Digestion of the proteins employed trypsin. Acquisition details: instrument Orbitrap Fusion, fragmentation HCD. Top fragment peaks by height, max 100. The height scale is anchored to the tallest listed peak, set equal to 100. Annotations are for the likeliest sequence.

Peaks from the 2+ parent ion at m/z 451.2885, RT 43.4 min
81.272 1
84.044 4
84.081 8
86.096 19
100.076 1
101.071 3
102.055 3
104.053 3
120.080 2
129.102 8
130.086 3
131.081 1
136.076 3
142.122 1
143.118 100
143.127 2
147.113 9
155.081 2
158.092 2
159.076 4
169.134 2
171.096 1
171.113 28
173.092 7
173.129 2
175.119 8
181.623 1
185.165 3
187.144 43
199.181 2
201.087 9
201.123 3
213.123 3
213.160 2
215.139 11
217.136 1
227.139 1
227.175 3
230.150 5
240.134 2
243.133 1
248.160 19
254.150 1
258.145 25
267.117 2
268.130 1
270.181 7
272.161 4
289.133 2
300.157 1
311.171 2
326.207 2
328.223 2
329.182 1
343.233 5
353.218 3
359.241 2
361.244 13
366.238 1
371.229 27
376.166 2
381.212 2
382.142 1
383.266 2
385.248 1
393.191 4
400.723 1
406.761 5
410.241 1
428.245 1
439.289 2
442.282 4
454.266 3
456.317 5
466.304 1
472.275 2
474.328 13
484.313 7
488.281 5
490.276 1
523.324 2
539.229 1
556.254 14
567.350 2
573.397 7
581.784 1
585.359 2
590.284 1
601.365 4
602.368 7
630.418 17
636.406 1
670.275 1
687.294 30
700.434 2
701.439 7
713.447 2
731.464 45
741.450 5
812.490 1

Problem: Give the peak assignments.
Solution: y1 at 147.113, y2 at 248.160, y3 at 361.244, y4 at 474.328, y5 at 573.397, y6 at 630.418, y7 at 731.464, y7 2+ at 366.238, b2 at 171.113, b3 at 272.161, b4 at 329.182, y1-H2O at 129.102, y1-NH3 at 130.086, y2-H2O at 230.150, y3-H2O at 343.233, y4-H2O at 456.317, y8-H2O 2+ at 406.761, b3-H2O at 254.150, b4-H2O at 311.171, b5-H2O at 410.241, b6-H2O at 523.324, b7-H2O at 636.406, a2 at 143.118, precursor-H2O 2+ at 442.282, int. TG-CO at 131.081, int. TG at 159.076, int. VT-CO at 173.129, int. VL-CO at 185.165, int. IT-CO at 187.144, int. LI-CO at 199.181, int. VT at 201.123, int. VL at 213.160, int. IT at 215.139, int. LI at 227.175, int. VTG-H2O at 240.134, int. VTG at 258.145, int. GVL at 270.181, int. LIT at 328.223, int. TGVL at 371.229, int. GVLI at 383.266, imm K-NH3 at 84.081, imm L/I at 86.096

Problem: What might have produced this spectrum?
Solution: AVTGVLITK [99%]

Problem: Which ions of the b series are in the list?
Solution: b2, b3 and b4.

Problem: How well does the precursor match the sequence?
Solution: Against the calculated m/z of 451.2895, the error is -2.2 ppm.

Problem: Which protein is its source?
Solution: ATP synthase small subunit 6-A, mitochondrial (ATP6, P0DO44), residues 26 to 34 (not unique: other genes encoding it, 3).

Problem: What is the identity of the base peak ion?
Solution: The ion a2 gives the peak at m/z 143.118; it corresponds to the first 2 residues (AV), charge 1+, minus CO.